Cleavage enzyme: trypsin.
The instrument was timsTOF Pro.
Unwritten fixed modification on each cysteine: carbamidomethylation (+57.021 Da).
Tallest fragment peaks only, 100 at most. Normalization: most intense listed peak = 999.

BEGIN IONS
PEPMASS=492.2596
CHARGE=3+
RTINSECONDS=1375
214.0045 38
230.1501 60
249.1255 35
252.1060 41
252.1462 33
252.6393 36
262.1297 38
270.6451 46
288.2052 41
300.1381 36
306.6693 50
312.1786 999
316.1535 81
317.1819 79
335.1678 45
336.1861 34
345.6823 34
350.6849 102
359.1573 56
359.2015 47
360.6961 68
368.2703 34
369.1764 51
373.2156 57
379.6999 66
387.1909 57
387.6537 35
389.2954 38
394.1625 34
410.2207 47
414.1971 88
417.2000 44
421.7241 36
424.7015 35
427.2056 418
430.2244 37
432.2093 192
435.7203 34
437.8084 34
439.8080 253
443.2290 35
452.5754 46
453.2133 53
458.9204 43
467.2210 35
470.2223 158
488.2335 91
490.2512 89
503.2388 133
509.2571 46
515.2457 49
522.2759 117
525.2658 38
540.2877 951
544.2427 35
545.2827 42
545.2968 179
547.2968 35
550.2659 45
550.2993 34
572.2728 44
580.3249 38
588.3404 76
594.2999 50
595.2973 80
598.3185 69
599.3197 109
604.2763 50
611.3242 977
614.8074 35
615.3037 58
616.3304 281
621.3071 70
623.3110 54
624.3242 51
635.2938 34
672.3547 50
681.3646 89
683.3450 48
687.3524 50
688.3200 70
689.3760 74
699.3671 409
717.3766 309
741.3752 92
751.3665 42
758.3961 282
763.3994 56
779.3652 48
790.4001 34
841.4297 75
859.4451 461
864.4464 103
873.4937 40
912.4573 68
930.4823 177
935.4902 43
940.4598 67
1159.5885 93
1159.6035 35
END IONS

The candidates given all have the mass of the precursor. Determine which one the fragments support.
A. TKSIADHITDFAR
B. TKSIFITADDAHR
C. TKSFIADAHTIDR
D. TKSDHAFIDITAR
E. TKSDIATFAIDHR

Candidate E. Count of matched b and y ions: 8 for A, 5 for B, 7 for C, 7 for D and 20 for E.

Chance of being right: 99%
Peaks accounted for:
* 230.1501 = b(2)
* 249.1255 = TF internal
* 262.1297 = y(4)-17^2
* 270.6451 = y(4)^2
* 312.1786 = y(2)
* 317.1819 = b(3)
* 350.6849 = b(7)-17^2
* 379.6999 = y(6)^2
* 414.1971 = b(4)-18
* 427.2056 = y(3)
* 430.2244 = y(7)^2
* 432.2093 = b(4)
* 522.2759 = y(4)-18
* 540.2877 = y(4)
* 545.2968 = b(5)
* 594.2999 = y(5)-17
* 598.3185 = b(6)-18
* 611.3242 = y(5)
* 614.8074 = y(11)-17^2
* 616.3304 = b(6)
* 623.3110 = y(11)^2
* 687.3524 = y(12)^2
* 699.3671 = b(7)-18
* 717.3766 = b(7)
* 741.3752 = y(6)-17
* 758.3961 = y(6)
* 841.4297 = y(7)-18
* 859.4451 = y(7)
* 864.4464 = b(8)
* 912.4573 = y(8)-18
* 930.4823 = y(8)
* 935.4902 = b(9)